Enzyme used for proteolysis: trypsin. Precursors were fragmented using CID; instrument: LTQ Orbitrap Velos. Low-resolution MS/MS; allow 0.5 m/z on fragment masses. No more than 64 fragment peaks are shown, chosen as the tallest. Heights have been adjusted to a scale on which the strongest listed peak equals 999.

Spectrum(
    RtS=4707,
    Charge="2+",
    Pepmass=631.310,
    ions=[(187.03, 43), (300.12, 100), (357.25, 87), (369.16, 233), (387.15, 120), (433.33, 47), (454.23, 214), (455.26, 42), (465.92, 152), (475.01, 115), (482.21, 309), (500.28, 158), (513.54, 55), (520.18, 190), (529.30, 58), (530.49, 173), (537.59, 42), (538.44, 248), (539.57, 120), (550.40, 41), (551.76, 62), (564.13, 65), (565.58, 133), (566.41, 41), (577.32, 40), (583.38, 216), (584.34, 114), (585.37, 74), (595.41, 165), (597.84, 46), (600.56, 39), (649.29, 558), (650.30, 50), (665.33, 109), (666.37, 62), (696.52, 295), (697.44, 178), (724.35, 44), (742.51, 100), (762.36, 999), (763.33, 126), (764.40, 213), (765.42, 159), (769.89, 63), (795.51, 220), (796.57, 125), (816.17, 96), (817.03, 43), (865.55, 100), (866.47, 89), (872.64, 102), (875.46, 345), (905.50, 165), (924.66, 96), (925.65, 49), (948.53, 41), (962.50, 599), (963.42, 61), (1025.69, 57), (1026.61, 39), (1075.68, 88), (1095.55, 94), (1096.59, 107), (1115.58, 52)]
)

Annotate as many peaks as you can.
520.18	y4
649.29	y5
762.36	y6
875.46	y7
962.50	y8
1075.68	y9
538.44	y9^2+
187.03	b2
300.12	b3
387.15	b4
500.28	b5
742.51	b7
1115.58	b10
529.30	y9-H2O^2+
369.16	b4-H2O
595.41	b6-H2O
724.35	b7-H2O
482.21	y8^2+ or b5-H2O
650.30	y5 M+1
763.33	y6 M+1
963.42	y8 M+1

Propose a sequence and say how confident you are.
DALSLIEDEEK, confident

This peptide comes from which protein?
DUF2779 domain-containing protein (mhp423, Q600N2, Mesomycoplasma hyopneumoniae), residues 332 to 342.

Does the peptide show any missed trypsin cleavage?
None present.